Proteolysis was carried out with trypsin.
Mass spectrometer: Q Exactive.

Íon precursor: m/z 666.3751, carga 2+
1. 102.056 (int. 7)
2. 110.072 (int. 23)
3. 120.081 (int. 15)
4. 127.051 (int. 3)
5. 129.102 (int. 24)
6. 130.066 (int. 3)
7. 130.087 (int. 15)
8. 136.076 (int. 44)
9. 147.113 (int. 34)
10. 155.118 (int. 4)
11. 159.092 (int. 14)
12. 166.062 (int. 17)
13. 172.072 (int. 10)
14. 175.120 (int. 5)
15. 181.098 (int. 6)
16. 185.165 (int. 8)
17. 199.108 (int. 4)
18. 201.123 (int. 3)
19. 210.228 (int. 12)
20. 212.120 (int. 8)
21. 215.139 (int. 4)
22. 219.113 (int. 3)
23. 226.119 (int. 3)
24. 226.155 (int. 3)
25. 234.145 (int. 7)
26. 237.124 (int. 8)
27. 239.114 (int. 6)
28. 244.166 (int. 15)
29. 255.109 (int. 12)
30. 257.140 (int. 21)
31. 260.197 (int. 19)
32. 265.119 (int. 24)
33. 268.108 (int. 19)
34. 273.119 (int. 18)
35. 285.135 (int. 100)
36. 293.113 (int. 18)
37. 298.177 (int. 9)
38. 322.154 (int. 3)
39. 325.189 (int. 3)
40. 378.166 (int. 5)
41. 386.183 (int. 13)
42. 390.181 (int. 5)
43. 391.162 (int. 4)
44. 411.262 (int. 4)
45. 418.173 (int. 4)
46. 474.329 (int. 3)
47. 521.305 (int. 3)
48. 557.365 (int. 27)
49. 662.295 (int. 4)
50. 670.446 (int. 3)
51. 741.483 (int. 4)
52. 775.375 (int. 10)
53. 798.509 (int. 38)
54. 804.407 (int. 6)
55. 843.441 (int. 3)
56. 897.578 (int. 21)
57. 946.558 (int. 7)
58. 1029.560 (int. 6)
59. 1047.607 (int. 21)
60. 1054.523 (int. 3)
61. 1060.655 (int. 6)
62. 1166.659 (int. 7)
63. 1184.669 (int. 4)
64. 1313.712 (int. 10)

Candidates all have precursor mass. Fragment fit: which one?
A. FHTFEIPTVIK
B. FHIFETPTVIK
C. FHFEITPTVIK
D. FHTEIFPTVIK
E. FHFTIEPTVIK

Option A. How many b and y ions match? 11 for A, 7 for B, 7 for C, 9 for D and 7 for E.

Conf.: 0.90
Ions assigned: 102.06 immonium E | 110.07 immonium H | 120.08 immonium F | 129.10 y1-H2O | 130.09 y1-NH3 | 147.11 y1 | 181.10 internal PT-H2O | 199.11 internal PT | 201.12 internal TV | 239.11 internal HT | 257.14 a2 | 260.20 y2 | 285.14 b2 | 298.18 internal PTV | 378.17 internal TFE | 386.18 b3 | 411.26 internal IPTV | 557.37 y5 | 662.30 b5 | 670.45 y6 | 775.38 b6 | 946.56 y8 | 1047.61 y9 | 1166.66 y10-H2O | 1184.67 y10